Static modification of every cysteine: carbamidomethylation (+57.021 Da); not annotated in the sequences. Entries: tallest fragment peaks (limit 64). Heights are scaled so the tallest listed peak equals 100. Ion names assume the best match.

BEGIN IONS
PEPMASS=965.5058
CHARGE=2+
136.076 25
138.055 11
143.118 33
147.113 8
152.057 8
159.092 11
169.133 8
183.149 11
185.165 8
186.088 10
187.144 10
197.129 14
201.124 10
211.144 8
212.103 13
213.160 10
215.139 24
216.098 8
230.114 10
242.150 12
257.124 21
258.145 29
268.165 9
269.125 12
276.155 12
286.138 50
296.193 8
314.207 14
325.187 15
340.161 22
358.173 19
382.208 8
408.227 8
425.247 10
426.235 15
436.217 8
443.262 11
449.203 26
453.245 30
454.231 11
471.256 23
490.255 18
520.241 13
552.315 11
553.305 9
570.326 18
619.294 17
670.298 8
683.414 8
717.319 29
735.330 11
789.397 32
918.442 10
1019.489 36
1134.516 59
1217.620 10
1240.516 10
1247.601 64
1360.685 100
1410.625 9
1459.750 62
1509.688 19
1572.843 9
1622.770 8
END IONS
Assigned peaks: {"y1": 147.113, "LV-CO internal": 185.165, "GQ internal": 186.088, "TL-CO internal": 187.144, "TL-H2O internal": 197.129, "QT-H2O internal": 212.103, "LV internal": 213.160, "TL internal": 215.139, "QT internal": 230.114, "b3": 257.124, "y2-H2O": 258.145, "y2": 276.155, "TLV internal": 314.207, "b4-H2O": 340.161, "b4": 358.173, "a5": 443.262, "b5-H2O": 453.245, "b5-NH3": 454.231, "b5": 471.256, "y4": 490.255, "b6-H2O": 552.315, "b6": 570.326, "y5": 619.294, "b7": 683.414, "y7": 789.397, "y8": 918.442, "y9": 1019.489, "y10": 1134.516, "y11": 1247.601, "y12": 1360.685, "y13": 1459.750, "y14": 1572.843}
Top candidate: AGQTLVLLDTEGLEDVEK
Estimated confidence: 0.99
Elemental formula: C83H140N20O32 | Monoisotopic mass: 1928.9943 Da | Precursor mass error: +1.4 ppm | Neutral mass: 1928.997 Da | Order taken from the database: A1-Q3, G12-L13, D15-V16

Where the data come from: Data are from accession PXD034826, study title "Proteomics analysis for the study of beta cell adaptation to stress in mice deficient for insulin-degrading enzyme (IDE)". The analysed material came from Mus musculus. Experimental condition: strain: NOD; material: pancreatic islets. The proteins had been digested by trypsin. Tandem mass spectra were obtained on timsTOF. Fragments with a clear isotope pattern were recalculated as singly charged ions.